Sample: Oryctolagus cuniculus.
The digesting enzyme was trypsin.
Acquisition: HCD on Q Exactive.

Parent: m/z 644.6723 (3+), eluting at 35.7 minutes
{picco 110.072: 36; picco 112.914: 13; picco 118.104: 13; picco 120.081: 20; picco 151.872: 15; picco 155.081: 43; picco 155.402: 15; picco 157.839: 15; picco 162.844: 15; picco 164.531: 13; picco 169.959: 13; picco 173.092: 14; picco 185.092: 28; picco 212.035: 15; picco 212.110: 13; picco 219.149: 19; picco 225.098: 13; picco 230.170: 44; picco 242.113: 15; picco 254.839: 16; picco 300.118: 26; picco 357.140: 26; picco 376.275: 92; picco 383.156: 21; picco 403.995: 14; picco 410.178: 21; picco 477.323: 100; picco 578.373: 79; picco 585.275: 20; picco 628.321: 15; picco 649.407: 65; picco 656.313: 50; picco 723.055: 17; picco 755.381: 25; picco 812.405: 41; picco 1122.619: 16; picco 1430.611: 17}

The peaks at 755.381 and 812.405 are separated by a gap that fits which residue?
Subtraction gives 57.024, which matches the residue mass of glycine (G) (57.021).

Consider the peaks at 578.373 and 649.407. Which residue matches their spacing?
A gap of 71.034 fits alanine (A), residue mass 71.037.

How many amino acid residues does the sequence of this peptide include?
The peptide is 17 residues long.

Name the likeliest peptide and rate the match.
VFSHNAVGPSDTAATTK(tmt)
Posterior probability: 0.99

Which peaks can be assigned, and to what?
110.072	H immonium
120.081	F immonium
155.081	int GP
173.092	int TA
185.092	int PS
219.149	a2
225.098	int SH
230.170	cleaved tag
242.113	int GPS
300.118	int PSD
357.140	int GPSD
376.275	y1
410.178	int SHNA
477.323	y2
578.373	y3
585.275	b5
628.321	a6
649.407	y4
656.313	b6
755.381	b7
812.405	b8

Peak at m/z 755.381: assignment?
The ion observed at m/z 755.381 is b7. It represents the first 7 residues (VFSHNAV), charge 1+.

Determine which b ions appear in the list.
b5, b6, b7 and b8.

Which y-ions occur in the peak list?
y1, y2, y3 and y4.